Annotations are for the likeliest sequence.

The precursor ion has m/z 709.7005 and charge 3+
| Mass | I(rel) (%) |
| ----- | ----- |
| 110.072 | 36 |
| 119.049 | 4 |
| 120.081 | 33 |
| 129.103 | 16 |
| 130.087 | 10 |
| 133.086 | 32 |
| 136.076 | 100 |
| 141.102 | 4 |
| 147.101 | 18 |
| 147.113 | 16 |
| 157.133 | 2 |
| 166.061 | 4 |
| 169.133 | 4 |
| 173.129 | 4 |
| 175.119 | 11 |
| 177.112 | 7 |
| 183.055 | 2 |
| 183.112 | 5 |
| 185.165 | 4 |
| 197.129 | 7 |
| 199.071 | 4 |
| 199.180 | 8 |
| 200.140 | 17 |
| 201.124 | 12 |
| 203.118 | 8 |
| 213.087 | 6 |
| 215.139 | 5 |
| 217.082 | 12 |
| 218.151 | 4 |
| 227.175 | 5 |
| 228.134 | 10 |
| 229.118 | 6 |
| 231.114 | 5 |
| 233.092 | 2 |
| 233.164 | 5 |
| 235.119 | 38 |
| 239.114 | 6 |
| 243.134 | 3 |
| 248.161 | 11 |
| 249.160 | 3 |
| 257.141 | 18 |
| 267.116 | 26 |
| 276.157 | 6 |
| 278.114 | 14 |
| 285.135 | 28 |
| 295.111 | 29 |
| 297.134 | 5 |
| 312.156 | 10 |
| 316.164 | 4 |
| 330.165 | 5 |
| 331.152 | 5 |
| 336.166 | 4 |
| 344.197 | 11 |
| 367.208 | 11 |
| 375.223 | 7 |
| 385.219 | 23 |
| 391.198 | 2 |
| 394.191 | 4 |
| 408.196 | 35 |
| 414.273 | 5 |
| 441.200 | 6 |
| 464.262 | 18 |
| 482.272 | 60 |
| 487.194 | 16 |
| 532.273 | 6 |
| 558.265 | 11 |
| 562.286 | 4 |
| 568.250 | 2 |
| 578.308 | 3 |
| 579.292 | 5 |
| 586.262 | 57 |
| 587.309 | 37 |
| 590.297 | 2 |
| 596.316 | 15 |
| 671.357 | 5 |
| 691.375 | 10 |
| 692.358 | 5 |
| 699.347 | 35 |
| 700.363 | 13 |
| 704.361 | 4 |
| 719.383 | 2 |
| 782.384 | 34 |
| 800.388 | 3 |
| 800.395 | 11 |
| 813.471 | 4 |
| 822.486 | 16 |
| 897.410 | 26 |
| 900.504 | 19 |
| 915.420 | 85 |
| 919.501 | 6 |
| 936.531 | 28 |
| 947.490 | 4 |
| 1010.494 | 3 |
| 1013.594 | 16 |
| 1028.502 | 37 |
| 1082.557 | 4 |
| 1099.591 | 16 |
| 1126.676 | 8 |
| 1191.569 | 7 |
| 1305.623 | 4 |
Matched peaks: 110.072 (immonium H), 120.081 (immonium F), 129.103 (y1-H2O), 130.087 (y1-NH3), 136.076 (immonium Y), 147.113 (y1), 197.129 (int(IT-H2O)), 199.071 (int(TD-H2O)), 199.180 (int(II-CO)), 200.140 (int(NI-CO)), 201.124 (int(DL-CO)), 215.139 (int(IT)), 217.082 (int(TD)), 227.175 (int(II)), 228.134 (int(NI)), 229.118 (int(DL)), 235.119 (int(PH)), 239.114 (int(HT)), 248.161 (y2), 249.160 (y2 iso1), 257.141 (a2), 278.114 (int(YN)), 285.135 (b2), 312.156 (int(ITD-H2O)), 330.165 (int(ITD)), 336.166 (int(PHT)), 367.208 (y3-H2O), 385.219 (y3), 391.198 (int(LYN)), 464.262 (y4-H2O), 482.272 (y4), 487.194 (b4), 558.265 (a5), 568.250 (b5-H2O), 578.308 (y5-H2O), 579.292 (y5-NH3), 586.262 (b5), 596.316 (y5), 671.357 (a6), 699.347 (b6), 782.384 (b7-H2O), 800.395 (b7), 822.486 (y7), 897.410 (b8-H2O), 915.420 (b8), 919.501 (y8-NH3), 936.531 (y8), 1010.494 (b9-H2O), 1028.502 (b9), 1082.557 (y9-NH3), 1099.591 (y9), 1191.569 (b10), 1305.623 (b11)
Proposed peptide: HFSDVITDLYNIINPHTK
Estimated probability: 99%
Elemental formula: C97H147N25O29 | Monoisotopic mass: 2126.0797 Da | Cleavages seen: 14 of 17 | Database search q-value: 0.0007 | Source protein: Ribonucleoside-diphosphate reductase (LOC118281586, A0A9R0DJZ0) | Residues: 99-116 | Measured neutral mass: 2126.080 Da

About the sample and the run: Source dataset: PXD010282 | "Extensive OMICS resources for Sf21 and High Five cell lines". The study's record names Spodoptera frugiperda and Trichoplusia ni. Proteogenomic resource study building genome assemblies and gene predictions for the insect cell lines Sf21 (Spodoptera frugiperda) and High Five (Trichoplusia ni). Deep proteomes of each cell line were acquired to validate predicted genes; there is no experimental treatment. Sample details: strain: Sf21; material: cells; extract: tryptic peptides, high pH reversed-phase prefractionated; method: MaxQuant Andromeda peak list, HCD FTMS. Proteins were subjected to digestion with trypsin. The peak lists were processed by MaxQuant, which moves fragments of known charge to their 1+ m/z.